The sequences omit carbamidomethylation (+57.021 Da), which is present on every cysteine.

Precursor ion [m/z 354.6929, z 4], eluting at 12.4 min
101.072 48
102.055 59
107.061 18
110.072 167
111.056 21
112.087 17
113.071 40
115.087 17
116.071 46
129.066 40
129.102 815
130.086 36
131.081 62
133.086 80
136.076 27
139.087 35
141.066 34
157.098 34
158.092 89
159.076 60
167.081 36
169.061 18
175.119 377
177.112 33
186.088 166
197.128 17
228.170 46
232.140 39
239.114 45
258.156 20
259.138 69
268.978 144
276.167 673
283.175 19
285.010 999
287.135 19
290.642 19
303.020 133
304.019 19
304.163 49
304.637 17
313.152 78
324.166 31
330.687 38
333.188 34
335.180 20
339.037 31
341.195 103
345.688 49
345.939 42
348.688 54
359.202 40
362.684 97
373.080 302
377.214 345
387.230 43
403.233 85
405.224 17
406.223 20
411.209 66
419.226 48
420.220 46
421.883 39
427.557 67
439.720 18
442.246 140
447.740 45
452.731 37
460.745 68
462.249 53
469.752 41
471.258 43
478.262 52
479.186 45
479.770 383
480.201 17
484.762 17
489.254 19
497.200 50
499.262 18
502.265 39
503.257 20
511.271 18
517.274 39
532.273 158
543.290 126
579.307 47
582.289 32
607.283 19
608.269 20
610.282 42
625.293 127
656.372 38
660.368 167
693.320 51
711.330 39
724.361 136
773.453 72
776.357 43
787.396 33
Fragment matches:
| m/z | ion |
|---|---|
| 175.119 | y1 +R |
| 276.167 | y2 +T |
| 377.214 | y3 +T |
| 478.262 | y4 +T |
| 579.307 | y5 +T |
| 228.170 | b2 +VK |
| 724.361 | b6 |
| 362.684 | b6^2+ |
| 419.226 | b7^2+ +I |
| 469.752 | b8^2+ +T |
| 158.092 | y1-17 |
| 258.156 | y2-18 |
| 259.138 | y2-17 |
| 359.202 | y3-18 |
| 406.223 | y7-18^2+ |
| 460.745 | b8-18^2+ |
| 511.271 | b9-18^2+ |
| 497.200 | int EETH |
| 102.055 | imm E |
| 110.072 | imm H |
| 112.087 | imm R-17 |
Peptide call: VKEETHITTTTR (prob. 0.99)
Calculated mass: 1414.7416 Da
Mass error: +0.6 ppm
Matched intensity: 28%
Cleavages seen: 7 of 11
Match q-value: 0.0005
Probable co-eluting peptide: TGQIKEVER (3+), giving b2 159.076, b3 287.135, y2 304.163, y3 403.233, y4 532.273, y5 660.368, y6 773.453

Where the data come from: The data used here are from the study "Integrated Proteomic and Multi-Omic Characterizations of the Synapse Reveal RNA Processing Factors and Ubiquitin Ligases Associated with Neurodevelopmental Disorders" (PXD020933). The study covers Homo sapiens and Mus musculus. Experimental condition: strain: hiPSC-derived induced neurons; material: induced neurons; time: 3 weeks; extract: postsynaptic density fraction. Cleaved with trypsin. The mass spectrometer used was Q Exactive, with HCD as the fragmentation method.